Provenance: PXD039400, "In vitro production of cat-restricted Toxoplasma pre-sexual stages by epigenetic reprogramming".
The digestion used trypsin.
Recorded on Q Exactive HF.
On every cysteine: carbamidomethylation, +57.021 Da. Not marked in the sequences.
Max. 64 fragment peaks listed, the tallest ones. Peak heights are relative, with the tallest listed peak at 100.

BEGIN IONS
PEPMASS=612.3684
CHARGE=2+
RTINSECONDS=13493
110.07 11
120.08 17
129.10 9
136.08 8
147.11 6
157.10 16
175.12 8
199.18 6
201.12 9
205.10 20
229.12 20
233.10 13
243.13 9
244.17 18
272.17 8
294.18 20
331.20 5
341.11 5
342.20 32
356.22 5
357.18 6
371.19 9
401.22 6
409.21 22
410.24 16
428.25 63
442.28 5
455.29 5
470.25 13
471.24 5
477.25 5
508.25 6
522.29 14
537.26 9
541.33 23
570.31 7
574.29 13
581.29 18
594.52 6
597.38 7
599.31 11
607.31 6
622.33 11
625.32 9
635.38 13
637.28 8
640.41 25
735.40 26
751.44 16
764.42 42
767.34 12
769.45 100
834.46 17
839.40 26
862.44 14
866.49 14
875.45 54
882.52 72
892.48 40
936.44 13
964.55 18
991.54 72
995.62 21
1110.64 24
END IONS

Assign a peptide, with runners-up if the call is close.
LDLLEVLPSPK (0.99)

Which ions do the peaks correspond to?
129.10 (y1-H2O); 147.11 (y1); 201.12 (a2); 229.12 (b2); 244.17 (y2); 331.20 (y3); 342.20 (b3); 356.22 (internal LLE); 410.24 (y4-H2O); 428.25 (y4); 455.29 (b4); 471.24 (internal DLLE); 541.33 (y5); 640.41 (y6); 751.44 (y7-H2O); 769.45 (y7); 882.52 (y8); 995.62 (y9); 1110.64 (y10)